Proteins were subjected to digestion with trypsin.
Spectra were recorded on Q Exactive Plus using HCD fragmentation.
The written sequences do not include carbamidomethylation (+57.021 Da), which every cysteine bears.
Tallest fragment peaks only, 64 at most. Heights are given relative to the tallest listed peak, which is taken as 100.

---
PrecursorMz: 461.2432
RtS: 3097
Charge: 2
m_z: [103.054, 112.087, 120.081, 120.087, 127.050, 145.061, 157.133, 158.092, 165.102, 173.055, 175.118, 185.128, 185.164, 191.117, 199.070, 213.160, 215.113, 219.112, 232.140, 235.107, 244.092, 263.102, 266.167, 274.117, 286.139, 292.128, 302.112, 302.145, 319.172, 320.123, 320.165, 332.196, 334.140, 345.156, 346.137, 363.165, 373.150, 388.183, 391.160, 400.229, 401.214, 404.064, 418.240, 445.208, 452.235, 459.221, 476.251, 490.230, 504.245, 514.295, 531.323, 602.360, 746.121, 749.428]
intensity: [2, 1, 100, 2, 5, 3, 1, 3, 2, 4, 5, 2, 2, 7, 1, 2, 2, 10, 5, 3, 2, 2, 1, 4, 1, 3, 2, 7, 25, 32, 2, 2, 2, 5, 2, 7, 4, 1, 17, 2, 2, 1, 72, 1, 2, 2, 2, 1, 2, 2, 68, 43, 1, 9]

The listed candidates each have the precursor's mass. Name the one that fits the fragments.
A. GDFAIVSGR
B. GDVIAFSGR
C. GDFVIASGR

Select A (GDFAIVSGR). Matched b and y ions by option: 12 for A, 5 for B and 7 for C.

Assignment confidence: 99%
Peak annotations:
mz,ion
175.12,y1
232.14,y2
319.17,y3
418.24,y4
531.32,y5
266.17,y5(2+)
602.36,y6
749.43,y7
173.06,b2
320.12,b3
391.16,b4
504.25,b5
158.09,y1-17
215.11,y2-17
302.15,y3-17
400.23,y4-18
401.21,y4-17
514.30,y5-17
302.11,b3-18
373.15,b4-18
145.06,a2
292.13,a3
363.17,a4
476.25,a5
452.24,precursor-18(2+)
157.13,int(AI-28)
185.13,int(AI)
185.16,int(IV-28)
191.12,int(FA-28)
213.16,int(IV)
219.11,int(FA)
235.11,int(DF-28)
263.10,int(DF)
332.20,int(FAI)
334.14,int(DFA)
112.09,imm R-17
120.08,imm F